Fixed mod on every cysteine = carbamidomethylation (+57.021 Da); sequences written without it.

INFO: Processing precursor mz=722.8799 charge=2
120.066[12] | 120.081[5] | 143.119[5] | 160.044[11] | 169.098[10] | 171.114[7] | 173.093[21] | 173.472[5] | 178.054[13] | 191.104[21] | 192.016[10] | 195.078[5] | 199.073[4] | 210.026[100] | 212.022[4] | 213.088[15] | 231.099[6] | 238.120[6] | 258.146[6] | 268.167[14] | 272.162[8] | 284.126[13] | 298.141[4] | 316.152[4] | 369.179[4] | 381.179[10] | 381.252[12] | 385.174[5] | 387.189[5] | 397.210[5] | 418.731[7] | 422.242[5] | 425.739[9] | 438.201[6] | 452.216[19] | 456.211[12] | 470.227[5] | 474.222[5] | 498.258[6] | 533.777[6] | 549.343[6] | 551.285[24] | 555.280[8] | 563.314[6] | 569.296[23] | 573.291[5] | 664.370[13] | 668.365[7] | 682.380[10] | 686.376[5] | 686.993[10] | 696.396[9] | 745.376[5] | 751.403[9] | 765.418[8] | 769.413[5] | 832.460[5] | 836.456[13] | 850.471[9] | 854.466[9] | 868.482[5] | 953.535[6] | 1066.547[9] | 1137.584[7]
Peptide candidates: {"ETAPAVLSVESAVAT": "99%"}
Mods: none
Elemental formula: C62H105N15O24
Monoisotopic mass: 1443.7457 Da
Mass error: -0.3 ppm
Explained intensity: 45%
Bond coverage: 8 of 14
Observed mass: 1443.745 Da
Order not shown by the fragments: E1-T2, A3-A5, E10-V13
Peak annotations: y1+ (120.07) | y2-H2O+ (173.09) | y2+ (191.10) | b2-H2O+ (213.09) | b2+ (231.10) | int. SAV (258.15) | int. PAV (268.17) | y3-H2O+ (272.16) | b3-H2O+ (284.13) | int. SVE-H2O (298.14) | int. SVE (316.15) | b4-H2O+ (381.18) | int. PAVL (381.25) | int. VESA (387.19) | b5-H2O+ (452.22) | b5+ (470.23) | b6-H2O+ (551.29) | b6+ (569.30) | b7-H2O+ (664.37) | b7+ (682.38) | y8-H2O+ (745.38) | b8-H2O+ (751.40) | b8+ (769.41) | b9-H2O+ (850.47) | b9+ (868.48) | b11-H2O+ (1066.55) | b12-H2O+ (1137.58)

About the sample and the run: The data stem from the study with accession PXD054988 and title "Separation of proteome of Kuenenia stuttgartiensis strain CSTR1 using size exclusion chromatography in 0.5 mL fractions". The sample comes from Candidatus Kuenenia stuttgartensis. Cell extract of the anammox bacterium Kuenenia stuttgartiensis strain CSTR1 was separated by size exclusion chromatography into 0.5 mL fractions. Each fraction and the crude extract were analysed by shotgun proteomics to map protein elution profiles. French press lysis, SEC (Superdex 200, 100 mM ammonium bicarbonate), GAPDH internal standard, DTT/IAA, trypsin digestion, C18 desalting, nano-LC-MS/MS on Orbitrap Fusion, 60 min gradient. Experimental condition: run type: fraction series; strain: CSTR1; material: cell extract; extract: size exclusion fraction F3 (0.5 mL); fraction: F3. Enzymatic digestion was performed using trypsin. The instrument in this experiment was Orbitrap Fusion; ions were fragmented by HCD.